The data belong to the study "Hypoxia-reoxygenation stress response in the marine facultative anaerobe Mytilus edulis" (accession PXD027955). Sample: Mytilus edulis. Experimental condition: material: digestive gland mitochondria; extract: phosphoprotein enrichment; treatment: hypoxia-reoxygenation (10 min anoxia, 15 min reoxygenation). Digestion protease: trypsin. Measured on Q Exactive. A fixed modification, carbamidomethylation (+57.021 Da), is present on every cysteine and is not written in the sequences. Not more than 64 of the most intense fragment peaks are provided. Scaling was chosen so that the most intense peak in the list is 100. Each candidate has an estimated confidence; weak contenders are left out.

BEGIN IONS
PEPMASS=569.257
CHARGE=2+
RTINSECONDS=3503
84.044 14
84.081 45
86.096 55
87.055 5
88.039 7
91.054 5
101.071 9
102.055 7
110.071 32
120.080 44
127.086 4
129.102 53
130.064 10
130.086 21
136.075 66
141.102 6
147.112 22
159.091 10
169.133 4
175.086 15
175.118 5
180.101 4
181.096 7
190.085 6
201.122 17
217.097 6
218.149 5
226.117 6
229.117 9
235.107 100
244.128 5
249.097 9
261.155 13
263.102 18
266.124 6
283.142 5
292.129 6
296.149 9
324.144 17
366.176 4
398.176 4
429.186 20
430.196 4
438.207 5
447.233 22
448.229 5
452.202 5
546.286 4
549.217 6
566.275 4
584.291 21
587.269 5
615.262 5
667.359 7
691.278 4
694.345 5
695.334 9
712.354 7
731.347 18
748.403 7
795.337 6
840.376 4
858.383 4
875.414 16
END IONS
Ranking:
1. DFYQHWNK (near certain, 99%)
Mods: none
Elemental formula: C54H68N14O14
Intensity explained: 69%
Taxon: Mytilus edulis
Residues the ladder does not order: D1-F2
Explained peaks: 147.112: y1, 261.155: y2, 447.233: y3, 584.291: y4, 712.354: y5, 875.414: y6, 438.207: y6^2+, 263.102: b2, 691.278: b5, 129.102: y1-18, 130.086: y1-17, 244.128: y2-17, 858.383: y6-17, 88.039: a1, 235.107: a2, 266.124: internal QH, 292.129: internal YQ, 296.149: internal HW-28, 324.144: internal HW, 429.186: internal YQH, 452.202: internal QHW, 615.262: internal YQHW, 84.044: immonium Q-17, 84.081: immonium K-17, 87.055: immonium N, 101.071: immonium Q, 110.071: immonium H, 120.080: immonium F, 136.075: immonium Y, 159.091: immonium W